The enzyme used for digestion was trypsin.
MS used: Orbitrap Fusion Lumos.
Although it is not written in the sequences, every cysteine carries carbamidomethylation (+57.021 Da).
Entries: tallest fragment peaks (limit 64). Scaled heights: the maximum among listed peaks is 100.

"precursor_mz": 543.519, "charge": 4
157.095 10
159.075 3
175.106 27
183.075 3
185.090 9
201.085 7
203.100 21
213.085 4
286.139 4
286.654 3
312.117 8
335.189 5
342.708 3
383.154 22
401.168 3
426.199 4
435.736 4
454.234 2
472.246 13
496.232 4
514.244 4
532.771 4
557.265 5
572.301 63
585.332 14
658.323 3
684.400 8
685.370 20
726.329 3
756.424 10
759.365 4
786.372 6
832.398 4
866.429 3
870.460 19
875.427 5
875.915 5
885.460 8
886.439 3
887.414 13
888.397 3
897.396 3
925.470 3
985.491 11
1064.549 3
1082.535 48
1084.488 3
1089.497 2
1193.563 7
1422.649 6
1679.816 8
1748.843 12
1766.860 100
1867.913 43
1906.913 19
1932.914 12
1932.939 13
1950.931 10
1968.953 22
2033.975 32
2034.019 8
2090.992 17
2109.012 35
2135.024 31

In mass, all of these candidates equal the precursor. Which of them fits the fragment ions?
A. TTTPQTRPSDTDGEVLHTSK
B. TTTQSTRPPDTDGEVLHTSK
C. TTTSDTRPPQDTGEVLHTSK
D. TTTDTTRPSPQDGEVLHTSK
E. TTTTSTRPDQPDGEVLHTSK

E, namely TTTTSTRPDQPDGEVLHTSK.

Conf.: almost certain, 99%
Fragment matches:
ion	m/z
y16	1766.860
y10	1082.535
y17	1867.913
a2	175.106
y18	1968.953
b2	203.100
y8	870.460
y5	585.332
y4	472.246
y16-H2O	1748.843
y9	985.491
y18-H2O	1950.931
b2-H2O	185.090
y6	684.400
y15	1679.816
y11-NH3	1193.563
y3	335.189
y16-NH3^2+	875.427
b3-H2O	286.139
y8^2+	435.736
PD internal	213.085
y10-H2O^2+	532.771
y17-H2O^2+	925.470
y6^2+	342.708
y10-H2O	1064.549
y4-H2O	454.234
b10	1089.497